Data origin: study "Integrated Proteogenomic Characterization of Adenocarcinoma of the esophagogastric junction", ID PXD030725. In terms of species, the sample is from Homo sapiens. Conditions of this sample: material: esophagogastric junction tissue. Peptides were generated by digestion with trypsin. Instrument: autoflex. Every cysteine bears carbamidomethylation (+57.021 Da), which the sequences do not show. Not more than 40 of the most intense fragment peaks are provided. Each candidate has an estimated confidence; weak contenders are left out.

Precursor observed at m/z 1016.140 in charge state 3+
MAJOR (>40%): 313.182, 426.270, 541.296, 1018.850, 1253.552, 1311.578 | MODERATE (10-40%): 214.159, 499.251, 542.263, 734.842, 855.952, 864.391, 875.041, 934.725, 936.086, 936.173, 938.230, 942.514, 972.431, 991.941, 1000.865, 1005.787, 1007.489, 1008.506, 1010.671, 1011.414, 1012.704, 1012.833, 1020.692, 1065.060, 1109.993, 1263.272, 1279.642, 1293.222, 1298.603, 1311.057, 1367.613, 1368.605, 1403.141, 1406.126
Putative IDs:
1. IQAIDATDSCIMSIGFDHMEGLEHVEK (60%)
Neutral mass: 3045.398 Da
Annotated peaks: a2 = 214.16, b3 = 313.18, b4 = 426.27, b5 = 541.30, y15++ = 864.39, y19++ = 1109.99, y22++ = 1253.55, y23++ = 1311.06, y24++ = 1367.61, y25++ = 1403.14